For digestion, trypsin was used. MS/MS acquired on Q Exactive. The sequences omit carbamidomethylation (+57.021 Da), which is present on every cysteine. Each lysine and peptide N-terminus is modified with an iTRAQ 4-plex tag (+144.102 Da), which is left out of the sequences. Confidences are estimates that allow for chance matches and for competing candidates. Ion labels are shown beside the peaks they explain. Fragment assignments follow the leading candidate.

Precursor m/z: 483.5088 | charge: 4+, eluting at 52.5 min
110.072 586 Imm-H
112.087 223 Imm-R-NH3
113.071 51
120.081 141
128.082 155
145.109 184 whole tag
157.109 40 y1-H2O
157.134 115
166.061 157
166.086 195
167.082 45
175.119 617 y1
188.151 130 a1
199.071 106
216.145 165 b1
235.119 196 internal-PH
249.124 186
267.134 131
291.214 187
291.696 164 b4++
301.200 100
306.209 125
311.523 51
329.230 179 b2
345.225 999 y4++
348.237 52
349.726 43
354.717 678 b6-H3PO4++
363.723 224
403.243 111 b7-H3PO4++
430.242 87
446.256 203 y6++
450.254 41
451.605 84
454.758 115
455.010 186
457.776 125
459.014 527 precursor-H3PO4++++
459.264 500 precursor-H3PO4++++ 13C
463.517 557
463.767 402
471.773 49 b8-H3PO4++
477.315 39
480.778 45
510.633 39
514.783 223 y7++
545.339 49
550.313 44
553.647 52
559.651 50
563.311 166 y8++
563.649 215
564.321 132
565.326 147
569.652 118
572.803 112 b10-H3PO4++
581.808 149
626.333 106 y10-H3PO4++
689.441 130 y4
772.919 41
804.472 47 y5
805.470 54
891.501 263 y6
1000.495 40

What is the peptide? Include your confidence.
ALPRGS[+79.9663]PHSDLKER (confidence 0.99)